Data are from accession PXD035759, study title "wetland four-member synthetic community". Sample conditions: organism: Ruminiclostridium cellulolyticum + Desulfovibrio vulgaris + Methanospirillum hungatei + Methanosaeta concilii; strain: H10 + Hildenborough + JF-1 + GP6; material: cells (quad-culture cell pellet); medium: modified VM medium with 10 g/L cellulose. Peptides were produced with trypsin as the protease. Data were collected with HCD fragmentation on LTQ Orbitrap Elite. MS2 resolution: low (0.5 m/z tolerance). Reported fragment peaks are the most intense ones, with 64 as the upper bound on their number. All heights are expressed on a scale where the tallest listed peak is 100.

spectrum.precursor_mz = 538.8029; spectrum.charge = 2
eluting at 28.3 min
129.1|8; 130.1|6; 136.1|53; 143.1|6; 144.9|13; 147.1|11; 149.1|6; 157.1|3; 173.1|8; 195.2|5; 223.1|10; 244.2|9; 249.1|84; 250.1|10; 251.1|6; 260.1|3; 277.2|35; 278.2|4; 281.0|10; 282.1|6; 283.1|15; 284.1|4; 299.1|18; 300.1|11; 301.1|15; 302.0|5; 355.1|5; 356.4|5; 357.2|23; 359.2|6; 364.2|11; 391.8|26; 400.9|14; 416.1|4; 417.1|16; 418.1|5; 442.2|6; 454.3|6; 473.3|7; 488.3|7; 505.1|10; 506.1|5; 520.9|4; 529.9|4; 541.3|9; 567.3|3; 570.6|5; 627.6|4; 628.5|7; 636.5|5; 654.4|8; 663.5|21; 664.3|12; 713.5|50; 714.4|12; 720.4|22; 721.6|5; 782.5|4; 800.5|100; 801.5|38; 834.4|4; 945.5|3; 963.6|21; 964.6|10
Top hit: LYSPQEVLK
ID confidence: 99%
Elemental formula: C50H81N11O15
Calculated mass: 1075.5914 Da
Cleavages seen: 6 of 8
Protein: Pyruvate formate-lyase-activating enzyme (Ccel_2581, B8I6R7)
Location: 50-58
Protein's organism: Ruminiclostridium cellulolyticum
Peaks accounted for:
129.1|8 [y1-H2O]; 130.1|6 [?]; 136.1|53 [imm Y]; 143.1|6 [?]; 144.9|13 [?]; 147.1|11 [y1]; 149.1|6 [?]; 157.1|3 [?]; 173.1|8 [?]; 195.2|5 [?]; 223.1|10 [?]; 244.2|9 [?]; 249.1|84 [a2]; 250.1|10 [?]; 251.1|6 [?]; 260.1|3 [?]; 277.2|35 [b2]; 278.2|4 [?]; 281.0|10 [?]; 282.1|6 [?]; 283.1|15 [?]; 284.1|4 [?]; 299.1|18 [?]; 300.1|11 [?]; 301.1|15 [?]; 302.0|5 [?]; 355.1|5 [?]; 356.4|5 [?]; 357.2|23 [y6^2+]; 359.2|6 [y3]; 364.2|11 [b3]; 391.8|26 [y7-H2O^2+]; 400.9|14 [y7^2+]; 416.1|4 [?]; 417.1|16 [?]; 418.1|5 [?]; 442.2|6 [?]; 454.3|6 [?]; 473.3|7 [?]; 488.3|7 [y4]; 505.1|10 [?]; 506.1|5 [?]; 520.9|4 [?]; 529.9|4 [precursor-H2O^2+]; 541.3|9 [?]; 567.3|3 [?]; 570.6|5 [?]; 627.6|4 [?]; 628.5|7 [?]; 636.5|5 [?]; 654.4|8 [?]; 663.5|21 [?]; 664.3|12 [?]; 713.5|50 [y6]; 714.4|12 [y6 isotope]; 720.4|22 [?]; 721.6|5 [?]; 782.5|4 [y7-H2O]; 800.5|100 [y7]; 801.5|38 [y7 isotope]; 834.4|4 [?]; 945.5|3 [y8-H2O]; 963.6|21 [y8]; 964.6|10 [y8 isotope]